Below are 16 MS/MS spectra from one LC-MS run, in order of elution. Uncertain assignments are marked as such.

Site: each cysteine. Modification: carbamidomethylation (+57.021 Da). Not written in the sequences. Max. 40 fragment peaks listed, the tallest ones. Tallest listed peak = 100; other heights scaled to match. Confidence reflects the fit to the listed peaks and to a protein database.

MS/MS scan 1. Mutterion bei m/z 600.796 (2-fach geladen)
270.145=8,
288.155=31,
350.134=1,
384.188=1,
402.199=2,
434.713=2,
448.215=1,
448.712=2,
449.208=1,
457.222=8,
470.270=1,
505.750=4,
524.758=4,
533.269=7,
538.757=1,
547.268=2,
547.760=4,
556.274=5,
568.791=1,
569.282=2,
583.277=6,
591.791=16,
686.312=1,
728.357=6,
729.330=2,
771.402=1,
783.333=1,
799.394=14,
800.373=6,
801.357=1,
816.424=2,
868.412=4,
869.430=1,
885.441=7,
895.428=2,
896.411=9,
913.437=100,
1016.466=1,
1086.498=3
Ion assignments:
y3 +PTA	288.16
y4 +N	402.20
y9	1016.47
b4	470.27
b6 +EE	728.36
b7 +A	799.39
b8 +N	913.44
b8 2+	457.22
b9 2+ +P	505.75
b10 2+ +T	556.27
y3-H2O	270.15
y4-H2O	384.19
b8-H2O	895.43
b8-NH3	896.41
b8-H2O 2+	448.22
b8-NH3 2+	448.71
b10-H2O 2+	547.27
b10-NH3 2+	547.76
a7	771.40
a8	885.44
parent-H2O 2+	591.79
Proposed sequence: IAEREEANPTA - very strong
Mods: none
Protein match: NADH-quinone oxidoreductase subunit B (nuoB, Q1D8S3)
Residues: 166-176
Neutral mass: 1199.577 Da

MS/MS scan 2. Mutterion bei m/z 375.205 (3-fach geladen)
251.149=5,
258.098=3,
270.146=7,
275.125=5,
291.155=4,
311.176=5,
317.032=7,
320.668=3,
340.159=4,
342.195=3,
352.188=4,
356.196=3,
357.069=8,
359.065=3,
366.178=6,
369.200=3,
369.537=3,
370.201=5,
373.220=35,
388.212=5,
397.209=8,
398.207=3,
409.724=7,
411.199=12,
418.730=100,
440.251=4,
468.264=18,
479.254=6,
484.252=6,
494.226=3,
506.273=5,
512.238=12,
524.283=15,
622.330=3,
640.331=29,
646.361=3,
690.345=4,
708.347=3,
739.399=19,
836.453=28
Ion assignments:
y3 +SYK	397.21
y4 +D	512.24
y5 +K	640.33
y5 2+	320.67
y6 +V	739.40
y6 2+	370.20
y7 +P	836.45
y7 2+	418.73
y8 2+ +V	468.26
y4-H2O	494.23
y7-H2O 2+	409.72
b3-H2O	270.15
parent-H2O 3+	369.20
internal PVKD	440.25
internal PVKDSY	690.35
parent-H2O 3+ M+1	369.54
Proposed sequence: STVPVKDSYK - very strong
Mods: none
Protein match: NAD glycohydrolase translocation F5/8 type C domain-containing protein (MXAN_2312, Q1D9Z1)
Residues: 253-262
Neutral mass: 1122.593 Da

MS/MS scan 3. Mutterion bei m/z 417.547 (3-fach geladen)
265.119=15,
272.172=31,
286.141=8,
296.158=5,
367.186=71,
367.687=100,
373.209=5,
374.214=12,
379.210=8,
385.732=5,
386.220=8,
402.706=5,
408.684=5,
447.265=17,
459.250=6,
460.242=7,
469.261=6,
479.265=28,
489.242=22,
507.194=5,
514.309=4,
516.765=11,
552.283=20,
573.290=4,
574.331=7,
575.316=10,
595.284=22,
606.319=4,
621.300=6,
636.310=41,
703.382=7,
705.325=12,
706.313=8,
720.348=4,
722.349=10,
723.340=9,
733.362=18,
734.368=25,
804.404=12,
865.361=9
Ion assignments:
y3 +PEK	373.21
y4 +S	460.24
y7 +TKD	804.40
y7 2+	402.71
y8 2+ +I	459.25
y9 2+ +D	516.77
y10 2+ +A	552.28
Proposed sequence: FADITKDSPEK - strong
Mods: none
Protein match: Large ribosomal subunit protein uL2 (rplB, Q1D772)
Residues: 21-31
Neutral mass: 1249.619 Da

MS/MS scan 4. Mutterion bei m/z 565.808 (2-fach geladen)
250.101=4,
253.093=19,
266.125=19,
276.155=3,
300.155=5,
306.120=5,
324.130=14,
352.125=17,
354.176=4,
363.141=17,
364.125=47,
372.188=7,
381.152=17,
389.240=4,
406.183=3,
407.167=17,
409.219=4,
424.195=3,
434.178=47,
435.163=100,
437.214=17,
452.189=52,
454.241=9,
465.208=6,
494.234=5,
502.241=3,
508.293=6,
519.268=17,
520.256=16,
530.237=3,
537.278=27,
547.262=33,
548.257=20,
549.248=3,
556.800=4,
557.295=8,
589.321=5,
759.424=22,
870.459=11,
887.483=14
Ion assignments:
y2 +EK	276.16
y3 +L	389.24
y5 +AE	589.32
y7 +GL	759.42
y8 +Q	887.48
y9 2+ +K	508.29
b3 +DKQ	372.19
y8-NH3	870.46
b3-H2O	354.18
parent-H2O 2+	556.80
parent-NH3 2+	557.30
Proposed sequence: DKQGLAELEK - strong
Mods: none
Protein match: Dihydrolipoyllysine-residue succinyltransferase component of 2-oxoglutarate dehydrogenase complex (sucB, Q1CZK2)
Residues: 281-290
Neutral mass: 1129.601 Da

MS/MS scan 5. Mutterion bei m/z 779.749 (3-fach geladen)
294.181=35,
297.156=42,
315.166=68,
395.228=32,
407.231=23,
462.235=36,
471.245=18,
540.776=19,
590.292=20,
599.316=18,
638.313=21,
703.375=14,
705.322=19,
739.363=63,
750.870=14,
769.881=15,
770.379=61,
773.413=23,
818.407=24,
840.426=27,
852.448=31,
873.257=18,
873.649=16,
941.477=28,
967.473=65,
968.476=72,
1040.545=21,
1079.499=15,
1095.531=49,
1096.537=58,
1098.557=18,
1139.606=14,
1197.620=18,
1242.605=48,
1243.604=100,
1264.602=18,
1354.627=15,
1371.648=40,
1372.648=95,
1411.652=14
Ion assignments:
y6	703.38
y7 +H	840.43
y8 +T	941.48
y8 2+	471.25
y9 +V	1040.55
y10 +V	1139.61
b10	1098.56
b11 +V	1197.62
b11 2+	599.32
y8-H2O 2+	462.24
b10-H2O 2+	540.78
a3	315.17
parent-H2O 3+	773.41
Proposed sequence: EVNREQGITAVVVTHNETLAR picked at isotope +1 - strong
Mods: none
Protein match: Lipoprotein-releasing system ATP-binding protein LolD (lolD, Q1D382)
Residues: 188-208
Neutral mass: 2336.225 Da (M+1 peak)

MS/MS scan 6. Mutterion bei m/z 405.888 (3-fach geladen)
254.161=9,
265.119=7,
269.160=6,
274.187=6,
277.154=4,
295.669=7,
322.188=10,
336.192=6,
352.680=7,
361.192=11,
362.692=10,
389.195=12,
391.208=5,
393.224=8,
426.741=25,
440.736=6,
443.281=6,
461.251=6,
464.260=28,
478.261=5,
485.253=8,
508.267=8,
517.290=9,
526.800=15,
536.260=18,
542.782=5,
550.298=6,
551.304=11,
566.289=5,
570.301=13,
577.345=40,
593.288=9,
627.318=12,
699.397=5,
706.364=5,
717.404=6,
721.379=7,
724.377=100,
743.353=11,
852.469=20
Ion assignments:
y3 +FGL	336.19
y5 +PH	570.30
y6 +G	627.32
y7 +P	724.38
y7 2+	362.69
y8 +K	852.47
y8 2+	426.74
y10 2+ +TV	526.80
b2 +YT	265.12
b8 2+	440.74
b10 2+ +FG	542.78
internal PGPH	389.20
internal PGPHF	536.26
Proposed sequence: YTVKPGPHFGL - very strong
Mods: none
Protein match: exoribonuclease II (MXAN_0024, Q1DGB6)
Residues: 465-475
Neutral mass: 1214.642 Da

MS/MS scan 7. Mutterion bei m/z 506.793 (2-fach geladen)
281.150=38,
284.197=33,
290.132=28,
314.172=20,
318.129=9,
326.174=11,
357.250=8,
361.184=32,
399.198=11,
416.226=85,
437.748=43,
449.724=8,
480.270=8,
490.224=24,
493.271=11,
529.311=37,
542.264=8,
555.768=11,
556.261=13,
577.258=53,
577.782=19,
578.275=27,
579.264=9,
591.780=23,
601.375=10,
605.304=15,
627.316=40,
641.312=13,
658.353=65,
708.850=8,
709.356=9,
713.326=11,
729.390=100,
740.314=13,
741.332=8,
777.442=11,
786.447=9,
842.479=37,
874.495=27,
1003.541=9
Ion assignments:
y4	416.23
y5 +I	529.31
y6 +E	658.35
y7 +A	729.39
y8 +L	842.48
b3 +GIL	284.20
y4-NH3	399.20
internal LAE	314.17
Proposed sequence: GILAEIPGSR - very strong
Mods: none
Protein match: Nucleoside triphosphate pyrophosphohydrolase (MXAN_4741, Q1D370)
Residues: 361-370
Neutral mass: 1011.571 Da

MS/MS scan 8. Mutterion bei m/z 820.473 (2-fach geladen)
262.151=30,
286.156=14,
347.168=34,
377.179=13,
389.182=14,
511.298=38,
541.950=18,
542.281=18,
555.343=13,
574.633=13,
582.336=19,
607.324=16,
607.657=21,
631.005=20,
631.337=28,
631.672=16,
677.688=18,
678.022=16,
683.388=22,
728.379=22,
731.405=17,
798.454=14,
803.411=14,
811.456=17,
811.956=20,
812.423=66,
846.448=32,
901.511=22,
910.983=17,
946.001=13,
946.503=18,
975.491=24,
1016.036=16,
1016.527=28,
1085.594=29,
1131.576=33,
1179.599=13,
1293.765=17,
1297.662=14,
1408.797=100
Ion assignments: -
Proposed sequence: no reliable match
Neutral mass: 1638.931 Da

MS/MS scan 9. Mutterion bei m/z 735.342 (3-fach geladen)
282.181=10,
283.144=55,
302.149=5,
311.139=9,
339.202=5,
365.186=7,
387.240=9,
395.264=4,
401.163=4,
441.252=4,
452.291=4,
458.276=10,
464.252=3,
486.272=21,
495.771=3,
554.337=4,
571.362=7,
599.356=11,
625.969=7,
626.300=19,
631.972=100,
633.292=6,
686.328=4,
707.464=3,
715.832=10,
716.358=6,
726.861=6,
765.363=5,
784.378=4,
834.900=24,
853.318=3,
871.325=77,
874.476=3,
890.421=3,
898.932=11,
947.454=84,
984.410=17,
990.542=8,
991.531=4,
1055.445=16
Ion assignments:
y3 +MSK	365.19
y4 +V	464.25
y12 2+	726.86
y13 2+ +D	784.38
y14 2+ +T	834.90
y15 2+ +Q	898.93
y16 2+ +P	947.45
y16 3+	631.97
y17 3+ +Y	686.33
b2 +FY	311.14
y15-NH3 2+	890.42
a2	283.14
Proposed sequence: FYPQTDAERDELFQVMSK - strong
Mods: none
Protein match: Uncharacterized AAA domain-containing protein ycf46 (MXAN_5695, Q1D0J0)
Residues: 457-474
Neutral mass: 2203.004 Da

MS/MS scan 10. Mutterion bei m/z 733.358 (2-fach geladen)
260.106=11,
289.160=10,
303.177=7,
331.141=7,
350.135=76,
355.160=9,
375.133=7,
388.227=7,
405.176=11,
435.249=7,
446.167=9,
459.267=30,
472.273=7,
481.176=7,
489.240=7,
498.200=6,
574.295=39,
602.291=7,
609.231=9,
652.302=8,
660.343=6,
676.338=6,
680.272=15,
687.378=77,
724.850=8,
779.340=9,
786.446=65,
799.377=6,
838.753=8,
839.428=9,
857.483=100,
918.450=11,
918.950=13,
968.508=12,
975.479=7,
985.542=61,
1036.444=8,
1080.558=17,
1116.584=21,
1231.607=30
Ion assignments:
y2 +NR	289.16
y3 +V	388.23
y4 +A	459.27
y5 +D	574.30
y6 +I	687.38
y7 +V	786.45
y8 +A	857.48
y9 +Q	985.54
y10 +M	1116.58
y11 +D	1231.61
b3 +YAD	350.14
b4 +M	481.18
b5 +Q	609.23
b6 +A	680.27
b7 +V	779.34
y9-NH3	968.51
parent-NH3 2+	724.85
internal MQ	260.11
internal MQA	331.14
internal DMQ	375.13
internal ADMQ	446.17
Proposed sequence: YADMQAVIDAVNR - very strong
Mods: none
Protein match: histidine kinase (asgA, Q1D8Y4)
Residues: 88-100
Neutral mass: 1464.701 Da

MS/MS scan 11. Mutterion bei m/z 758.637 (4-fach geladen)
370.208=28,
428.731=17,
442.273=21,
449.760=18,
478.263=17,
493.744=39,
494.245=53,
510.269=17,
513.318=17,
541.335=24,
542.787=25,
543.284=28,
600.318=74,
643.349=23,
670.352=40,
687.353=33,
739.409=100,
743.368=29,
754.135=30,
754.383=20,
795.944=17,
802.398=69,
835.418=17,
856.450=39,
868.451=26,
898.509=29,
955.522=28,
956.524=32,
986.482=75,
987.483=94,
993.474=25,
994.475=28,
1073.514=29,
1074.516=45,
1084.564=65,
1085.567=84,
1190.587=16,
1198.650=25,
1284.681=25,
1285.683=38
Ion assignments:
y8	898.51
y8 2+	449.76
y12 2+	670.35
y21 3+	802.40
y22 3+ +V	835.42
y5-NH3	543.28
b4-NH3	510.27
b17-NH3 2+	994.48
parent-NH3 4+	754.14
parent-NH3 4+ M+1	754.38
Proposed sequence: QVIWVPGNHELWTMPSEQPQLKGEAR picked at isotope +1 - weak
Neutral mass: 3030.519 Da (M+1 peak)

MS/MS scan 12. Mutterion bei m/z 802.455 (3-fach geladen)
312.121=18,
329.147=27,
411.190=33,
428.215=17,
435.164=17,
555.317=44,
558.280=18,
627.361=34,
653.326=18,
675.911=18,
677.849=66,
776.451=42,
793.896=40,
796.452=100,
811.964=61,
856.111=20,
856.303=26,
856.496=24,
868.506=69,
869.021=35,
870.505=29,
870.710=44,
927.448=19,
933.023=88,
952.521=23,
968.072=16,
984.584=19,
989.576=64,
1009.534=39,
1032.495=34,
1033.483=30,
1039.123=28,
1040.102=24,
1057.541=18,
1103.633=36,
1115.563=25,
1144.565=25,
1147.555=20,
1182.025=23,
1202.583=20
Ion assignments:
y10	984.58
y13 2+ +PLR	675.91
y15 2+ +SN	776.45
y16 2+ +A	811.96
y17 2+ +L	868.51
y18 2+ +E	933.02
y19 2+ +L	989.58
y20 2+ +V	1039.12
y21 2+ +E	1103.63
b3 +QAE	329.15
b4 +V	428.22
y9-NH3	870.51
b3-NH3	312.12
b4-NH3	411.19
b6-NH3	653.33
parent-H2O 3+	796.45
Proposed sequence: QAEVLELASNPLRPSVGAIIEAK - strong
Mods: none
Protein match: Translation initiation factor IF-2 (infB, Q1DAM6)
Residues: 732-754
Neutral mass: 2404.343 Da

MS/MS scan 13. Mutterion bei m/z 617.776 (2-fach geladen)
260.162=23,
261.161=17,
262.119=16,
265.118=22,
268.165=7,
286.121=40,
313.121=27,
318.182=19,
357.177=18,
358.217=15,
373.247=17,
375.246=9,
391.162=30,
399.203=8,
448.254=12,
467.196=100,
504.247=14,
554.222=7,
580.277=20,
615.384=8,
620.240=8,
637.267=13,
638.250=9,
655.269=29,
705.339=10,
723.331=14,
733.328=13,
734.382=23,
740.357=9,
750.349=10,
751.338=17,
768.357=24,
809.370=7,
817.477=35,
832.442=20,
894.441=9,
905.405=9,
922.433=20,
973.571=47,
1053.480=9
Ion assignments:
y2 +MY	313.12
y4 +PG	467.20
y5 +L	580.28
b2 +TY	265.12
b5 +FNE	655.27
b6 +L	768.36
b8 +PG	922.43
b9 +M	1053.48
b5-H2O	637.27
b5-NH3	638.25
b6-H2O	750.35
b6-NH3	751.34
b8-NH3	905.41
a6	740.36
a8	894.44
internal FN	262.12
internal LPG	268.17
internal PGM	286.12
internal NEL	357.18
internal FNE	391.16
internal LPGM	399.20
internal FNEL	504.25
internal YFNE	554.22
Proposed sequence: TYFNELPGMY - very strong
Mods: none
Protein match: Acetyl-coenzyme A synthetase (acsA, Q1D984)
Residues: 500-509
Neutral mass: 1233.537 Da

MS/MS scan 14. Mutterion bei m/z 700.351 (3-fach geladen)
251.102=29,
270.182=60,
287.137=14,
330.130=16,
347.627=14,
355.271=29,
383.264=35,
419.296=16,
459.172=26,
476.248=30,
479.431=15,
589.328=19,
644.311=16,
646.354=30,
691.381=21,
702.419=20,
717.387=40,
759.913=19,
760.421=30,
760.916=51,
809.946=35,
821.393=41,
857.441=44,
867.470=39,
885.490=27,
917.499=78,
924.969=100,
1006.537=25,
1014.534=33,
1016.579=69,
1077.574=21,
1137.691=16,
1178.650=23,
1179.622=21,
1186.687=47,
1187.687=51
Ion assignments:
y8	1006.54
y9 +A	1077.57
y11 2+ +LT	646.35
y13 2+ +EV	760.42
y14 2+ +V	809.95
y15 2+ +D	867.47
y16 2+ +D	924.97
b2 +SY	251.10
internal DDV	330.13
internal DDVE	459.17
y13 2+ M+1	760.92
Proposed sequence: SYDDVEVLTALAN[Deamidated]RFEQK - moderate / SYDDVEVLTALANRFEQ[Deamidated]K - very weak
These differ only in where the modification sits.
Neutral mass: 2098.031 Da

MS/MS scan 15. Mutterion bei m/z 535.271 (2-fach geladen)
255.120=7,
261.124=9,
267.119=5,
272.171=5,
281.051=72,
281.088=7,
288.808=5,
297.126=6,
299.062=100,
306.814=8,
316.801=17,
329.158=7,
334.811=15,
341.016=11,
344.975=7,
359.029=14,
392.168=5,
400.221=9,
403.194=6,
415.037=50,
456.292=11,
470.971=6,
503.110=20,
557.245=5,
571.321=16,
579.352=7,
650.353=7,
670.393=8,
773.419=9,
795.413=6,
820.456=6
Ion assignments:
y2 +MF	297.13
y4 +PY	557.25
b4	400.22
b7 +LPY	773.42
Proposed sequence: LGTQLPYMF - moderate
Neutral mass: 1068.527 Da

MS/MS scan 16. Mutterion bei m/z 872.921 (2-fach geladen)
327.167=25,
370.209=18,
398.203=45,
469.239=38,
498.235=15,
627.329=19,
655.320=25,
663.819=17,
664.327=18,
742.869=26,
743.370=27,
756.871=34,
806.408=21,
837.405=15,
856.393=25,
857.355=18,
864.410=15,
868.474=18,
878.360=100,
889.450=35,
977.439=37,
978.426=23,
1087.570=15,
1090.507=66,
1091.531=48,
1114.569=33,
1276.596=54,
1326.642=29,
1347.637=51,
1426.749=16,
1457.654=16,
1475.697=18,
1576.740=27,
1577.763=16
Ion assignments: -
Proposed sequence: none found
Neutral mass: 1743.827 Da

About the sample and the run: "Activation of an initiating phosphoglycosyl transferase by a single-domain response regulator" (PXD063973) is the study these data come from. The sample comes from Myxococcus xanthus DK 1622. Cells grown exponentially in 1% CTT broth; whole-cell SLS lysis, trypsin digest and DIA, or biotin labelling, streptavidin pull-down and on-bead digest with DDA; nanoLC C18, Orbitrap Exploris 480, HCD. Experimental condition: strain: DK1622 background; material: cells. Protein digestion was performed with trypsin. The instrument was Orbitrap Exploris 480, and the fragmentation method was HCD.